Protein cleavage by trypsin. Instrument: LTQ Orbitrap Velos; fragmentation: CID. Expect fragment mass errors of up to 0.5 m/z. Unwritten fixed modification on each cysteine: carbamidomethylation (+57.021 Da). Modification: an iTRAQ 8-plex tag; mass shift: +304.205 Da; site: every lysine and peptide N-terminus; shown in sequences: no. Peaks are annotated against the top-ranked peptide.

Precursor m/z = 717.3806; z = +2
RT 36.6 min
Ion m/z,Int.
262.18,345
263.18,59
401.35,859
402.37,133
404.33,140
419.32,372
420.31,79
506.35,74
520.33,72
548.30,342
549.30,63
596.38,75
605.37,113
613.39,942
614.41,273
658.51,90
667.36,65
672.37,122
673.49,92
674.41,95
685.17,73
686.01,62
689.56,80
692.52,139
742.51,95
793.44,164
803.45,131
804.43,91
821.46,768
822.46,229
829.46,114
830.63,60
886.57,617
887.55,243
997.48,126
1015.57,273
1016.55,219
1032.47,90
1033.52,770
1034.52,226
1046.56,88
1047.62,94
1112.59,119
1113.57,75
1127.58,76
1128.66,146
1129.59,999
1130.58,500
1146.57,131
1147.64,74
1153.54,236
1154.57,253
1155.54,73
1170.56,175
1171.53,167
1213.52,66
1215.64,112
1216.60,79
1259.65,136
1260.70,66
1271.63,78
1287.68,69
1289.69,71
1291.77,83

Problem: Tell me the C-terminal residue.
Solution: R, arginine.

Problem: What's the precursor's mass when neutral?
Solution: With 1.00728 as the proton mass, (m/z − 1.00728) × 2 = 1432.747 Da.

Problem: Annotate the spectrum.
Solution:
* 401.35 = y(3)
* 402.37 = y(3) M+1
* 419.32 = b(1)
* 420.31 = b(1) M+1
* 520.33 = a(2)
* 548.30 = b(2)
* 549.30 = b(2) M+1
* 596.38 = y(5)-NH3
* 605.37 = b(3)
* 613.39 = y(5)
* 614.41 = y(5) M+1
* 674.41 = b(4)-H2O
* 692.52 = b(4)
* 742.51 = y(6)
* 793.44 = a(5)
* 803.45 = b(5)-H2O
* 821.46 = b(5)
* 822.46 = b(5) M+1
* 829.46 = y(7)
* 830.63 = y(7) M+1
* 886.57 = y(8)
* 887.55 = y(8) M+1
* 1015.57 = y(9)
* 1033.52 = b(7)
* 1034.52 = b(7) M+1
* 1128.66 = b(8)-H2O
* 1129.59 = b(8)-NH3
* 1130.58 = b(8)-NH3 M+1
* 1146.57 = b(8)
* 1147.64 = b(8) M+1
* 1259.65 = b(9)
* 1260.70 = b(9) M+1

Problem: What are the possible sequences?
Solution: NEGSEPDLIR (confidence 99%)

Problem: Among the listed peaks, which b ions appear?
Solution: b1, b2, b3, b4, b5, b7, b8 and b9.

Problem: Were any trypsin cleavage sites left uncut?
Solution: None present.

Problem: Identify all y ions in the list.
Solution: y3, y5, y6, y7, y8 and y9.

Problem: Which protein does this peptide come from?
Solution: Syntaxin-8 (Stx8, Q9Z2Q7, Rattus norvegicus), residues 99 to 108.